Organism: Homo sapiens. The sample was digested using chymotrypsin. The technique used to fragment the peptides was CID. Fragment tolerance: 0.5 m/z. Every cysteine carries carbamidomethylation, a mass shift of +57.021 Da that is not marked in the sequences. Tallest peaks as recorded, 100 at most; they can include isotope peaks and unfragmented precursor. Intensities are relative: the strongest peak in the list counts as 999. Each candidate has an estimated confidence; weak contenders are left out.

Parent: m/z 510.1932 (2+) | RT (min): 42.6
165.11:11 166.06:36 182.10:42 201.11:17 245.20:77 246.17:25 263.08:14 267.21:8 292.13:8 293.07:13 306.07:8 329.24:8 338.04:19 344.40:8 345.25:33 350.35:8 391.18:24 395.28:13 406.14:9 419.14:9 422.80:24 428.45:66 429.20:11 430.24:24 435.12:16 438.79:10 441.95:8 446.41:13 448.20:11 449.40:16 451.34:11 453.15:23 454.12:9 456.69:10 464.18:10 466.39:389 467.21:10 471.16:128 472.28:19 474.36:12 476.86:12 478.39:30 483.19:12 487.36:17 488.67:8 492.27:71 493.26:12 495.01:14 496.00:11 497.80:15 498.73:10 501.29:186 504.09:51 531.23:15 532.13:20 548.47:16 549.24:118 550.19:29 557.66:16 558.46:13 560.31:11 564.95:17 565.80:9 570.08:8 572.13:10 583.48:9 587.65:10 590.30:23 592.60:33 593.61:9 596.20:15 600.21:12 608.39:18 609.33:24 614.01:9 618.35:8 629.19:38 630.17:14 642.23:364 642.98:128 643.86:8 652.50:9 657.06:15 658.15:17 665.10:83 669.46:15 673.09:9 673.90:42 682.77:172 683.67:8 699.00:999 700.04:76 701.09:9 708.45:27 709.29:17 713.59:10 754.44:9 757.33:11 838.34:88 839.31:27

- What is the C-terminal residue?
  Tyrosine (Y).

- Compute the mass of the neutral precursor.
  1018.372 Da, which is the difference m/z − 1.00728 multiplied by 2.

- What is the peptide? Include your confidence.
  DFQGTCEY, probability 99%

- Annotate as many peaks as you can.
  501.29 -> parent-H2O²⁺, 471.16 -> y3, 549.24 -> b5, 838.34 -> b7, 245.20 -> b2-H2O, 182.10 -> y1, 629.19 -> y5, 550.19 -> b5+i, 839.31 -> b7+i, 430.24 -> b4-H2O, 391.18 -> b3, 453.15 -> y3-H2O, 532.13 -> b5-NH3, 472.28 -> y3+i, 630.17 -> y5+i, 454.12 -> y3-H2O+i

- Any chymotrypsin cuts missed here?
  The missed-cleavage count is 1, with no cut after F2.

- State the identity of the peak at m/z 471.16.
  The ion at m/z 471.16 is y3, corresponding to the last 3 residues (CEY), charge 1+.